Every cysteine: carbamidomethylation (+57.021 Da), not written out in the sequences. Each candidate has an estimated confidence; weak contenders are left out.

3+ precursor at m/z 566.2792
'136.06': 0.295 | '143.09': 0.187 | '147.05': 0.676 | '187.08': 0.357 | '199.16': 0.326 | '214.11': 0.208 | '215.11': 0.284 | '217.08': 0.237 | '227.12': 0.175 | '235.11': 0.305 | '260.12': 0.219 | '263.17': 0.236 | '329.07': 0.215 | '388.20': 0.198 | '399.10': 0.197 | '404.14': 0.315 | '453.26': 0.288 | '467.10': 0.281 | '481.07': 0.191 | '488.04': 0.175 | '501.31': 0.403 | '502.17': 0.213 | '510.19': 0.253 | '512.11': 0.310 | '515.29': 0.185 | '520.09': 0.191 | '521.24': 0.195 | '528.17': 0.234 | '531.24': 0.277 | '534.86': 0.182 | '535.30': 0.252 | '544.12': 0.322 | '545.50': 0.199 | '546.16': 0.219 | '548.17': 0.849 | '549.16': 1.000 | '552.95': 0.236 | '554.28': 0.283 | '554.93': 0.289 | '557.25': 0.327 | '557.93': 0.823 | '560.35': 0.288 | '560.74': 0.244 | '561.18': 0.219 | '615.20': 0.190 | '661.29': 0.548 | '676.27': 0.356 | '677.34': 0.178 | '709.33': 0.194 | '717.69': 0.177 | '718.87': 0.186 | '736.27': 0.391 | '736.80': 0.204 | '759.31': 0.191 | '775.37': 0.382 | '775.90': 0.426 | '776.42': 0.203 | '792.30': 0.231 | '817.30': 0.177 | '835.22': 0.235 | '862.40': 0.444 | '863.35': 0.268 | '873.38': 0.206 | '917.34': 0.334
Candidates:
#1 FDEKESVSNCIQLK [99%]
Modifications: only the fixed ones
Precursor error: +1.2 ppm
Bond coverage: 9 of 13
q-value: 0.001
Protein match: Malignant T-cell-amplified sequence 2 (Mcts2, Q9CQ21)
Order not shown by the fragments: F1-D2, E3-S6
Peak annotations:
'136.06': 0.295 ? | '143.09': 0.187 ? | '147.05': 0.676 y1+ | '187.08': 0.357 ? | '199.16': 0.326 ? | '214.11': 0.208 ? | '215.11': 0.284 ? | '217.08': 0.237 ? | '227.12': 0.175 ? | '235.11': 0.305 a2+ | '260.12': 0.219 y2+ | '263.17': 0.236 b2+ | '329.07': 0.215 ? | '388.20': 0.198 y3+ | '399.10': 0.197 ? | '404.14': 0.315 ? | '453.26': 0.288 ? | '467.10': 0.281 ? | '481.07': 0.191 ? | '488.04': 0.175 ? | '501.31': 0.403 y4+ | '502.17': 0.213 ? | '510.19': 0.253 ? | '512.11': 0.310 ? | '515.29': 0.185 ? | '520.09': 0.191 ? | '521.24': 0.195 ? | '528.17': 0.234 ? | '531.24': 0.277 ? | '534.86': 0.182 ? | '535.30': 0.252 ? | '544.12': 0.322 ? | '545.50': 0.199 ? | '546.16': 0.219 ? | '548.17': 0.849 ? | '549.16': 1.000 ? | '552.95': 0.236 ? | '554.28': 0.283 ? | '554.93': 0.289 ? | '557.25': 0.327 ? | '557.93': 0.823 ? | '560.35': 0.288 p-H2O+++ | '560.74': 0.244 ? | '561.18': 0.219 ? | '615.20': 0.190 ? | '661.29': 0.548 y5+ | '676.27': 0.356 ? | '677.34': 0.178 ? | '709.33': 0.194 ? | '717.69': 0.177 ? | '718.87': 0.186 ? | '736.27': 0.391 b6+ | '736.80': 0.204 ? | '759.31': 0.191 ? | '775.37': 0.382 y6+ | '775.90': 0.426 ? | '776.42': 0.203 ? | '792.30': 0.231 ? | '817.30': 0.177 b7-H2O+ | '835.22': 0.235 ? | '862.40': 0.444 y7+ | '863.35': 0.268 y7+ M+1 | '873.38': 0.206 ? | '917.34': 0.334 ?

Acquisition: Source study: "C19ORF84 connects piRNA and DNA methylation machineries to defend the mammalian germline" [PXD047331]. The sample material stems from Mus musculus. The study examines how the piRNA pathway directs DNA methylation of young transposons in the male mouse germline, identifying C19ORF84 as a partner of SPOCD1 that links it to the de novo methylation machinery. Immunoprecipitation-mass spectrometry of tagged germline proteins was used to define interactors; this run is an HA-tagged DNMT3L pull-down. The protease used was trypsin. Run on Orbitrap Fusion Lumos, fragmented with HCD. Fragment tolerance: 0.5 m/z.